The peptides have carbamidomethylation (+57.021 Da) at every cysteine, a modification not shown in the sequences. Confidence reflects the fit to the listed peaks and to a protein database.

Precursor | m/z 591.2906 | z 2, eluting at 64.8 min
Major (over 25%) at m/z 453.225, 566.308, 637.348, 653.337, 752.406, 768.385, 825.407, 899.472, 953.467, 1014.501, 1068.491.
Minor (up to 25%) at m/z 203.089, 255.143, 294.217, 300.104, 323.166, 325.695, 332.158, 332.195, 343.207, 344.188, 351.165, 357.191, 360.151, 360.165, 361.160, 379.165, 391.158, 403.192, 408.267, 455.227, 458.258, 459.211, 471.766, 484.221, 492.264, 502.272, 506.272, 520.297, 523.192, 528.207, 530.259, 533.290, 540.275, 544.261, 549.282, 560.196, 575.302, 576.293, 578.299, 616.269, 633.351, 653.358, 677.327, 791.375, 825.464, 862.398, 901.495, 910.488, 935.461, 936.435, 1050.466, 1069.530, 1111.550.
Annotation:
| m/z | ion |
|---|---|
| 453.225 | y3 |
| 566.308 | y4 |
| 637.348 | y5 |
| 768.385 | y6 |
| 825.407 | y7 |
| 953.467 | y8 |
| 1068.491 | y9 |
| 616.269 | b6 |
| 549.282 | y4-NH3 |
| 936.435 | y8-NH3 |
| 528.207 | b5-NH3 |
| 332.195 | int ALF |
Likeliest peptide: LDQGMALFMR [near certain, 99%]
PTMs: none
Calculated mass: 1180.5733 Da
Bond coverage: 7 of 9
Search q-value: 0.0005
From protein: Serpin family A member 10 (serpina10b, A0A8C9YVY0)
Neutral mass: 1180.567 Da
Order not shown by the fragments: F8-R10
Likely interfering peptide: APDFVFYAPR, charge 2, m/z 591.80; its peaks: y3 343.207, y4 506.272, b5 530.259, y5 653.337, b6 677.327, y6 752.406, y7 899.472, y8 1014.501, y9 1111.550

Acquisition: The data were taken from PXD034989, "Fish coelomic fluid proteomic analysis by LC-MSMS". Proteins were cut into peptides with trypsin. Data acquired on timsTOF Pro.